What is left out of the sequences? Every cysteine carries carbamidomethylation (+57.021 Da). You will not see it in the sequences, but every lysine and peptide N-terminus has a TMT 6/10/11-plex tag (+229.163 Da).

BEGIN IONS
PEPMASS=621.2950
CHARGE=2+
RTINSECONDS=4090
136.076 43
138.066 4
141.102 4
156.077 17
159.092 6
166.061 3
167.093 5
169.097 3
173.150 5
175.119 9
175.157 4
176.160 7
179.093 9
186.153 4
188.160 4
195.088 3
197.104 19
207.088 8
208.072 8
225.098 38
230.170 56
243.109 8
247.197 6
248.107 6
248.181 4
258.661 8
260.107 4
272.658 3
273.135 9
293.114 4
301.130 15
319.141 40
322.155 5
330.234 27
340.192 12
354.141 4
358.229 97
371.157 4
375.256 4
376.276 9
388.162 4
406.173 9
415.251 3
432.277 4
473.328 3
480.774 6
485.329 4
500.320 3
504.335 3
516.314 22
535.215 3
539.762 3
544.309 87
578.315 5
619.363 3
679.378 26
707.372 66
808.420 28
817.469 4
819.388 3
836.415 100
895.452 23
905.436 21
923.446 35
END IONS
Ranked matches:
1) QWYESHY (95%)
Chemical formula: C56[13C]4H77N12[15N]O16
Calculated monoisotopic mass: 1240.5716 Da
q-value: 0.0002
From protein: Small ribosomal subunit protein eS8 (Rps8, P62242)
Protein positions: 111-117
Organism: Mus musculus
Observed mass: 1240.575 Da
Peptide ends: one end was not made by the enzyme
Stretches of unproven order: H6-Y7
Identified fragments:
136.076,Y immonium
159.092,W immonium
197.104,internal SH-CO
207.088,internal SH-H2O
225.098,internal SH
230.170,tag ion
293.114,internal YE
301.130,y_2-H2O+
319.141,y_2+
330.234,a_1+
354.141,internal ESH
358.229,b_1+
388.162,y_3-H2O+
406.173,y_3+
516.314,a_2+
535.215,y_4+
544.309,b_2+
679.378,a_3+
707.372,b_3+
808.420,a_4+
819.388,b_4-NH3+
836.415,b_4+
895.452,a_5+
905.436,b_5-H2O+
923.446,b_5+

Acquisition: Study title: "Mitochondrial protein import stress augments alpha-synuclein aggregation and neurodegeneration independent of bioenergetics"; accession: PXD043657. Taxon: Mus musculus. Digested with trypsin. Data acquired on Orbitrap Fusion Lumos.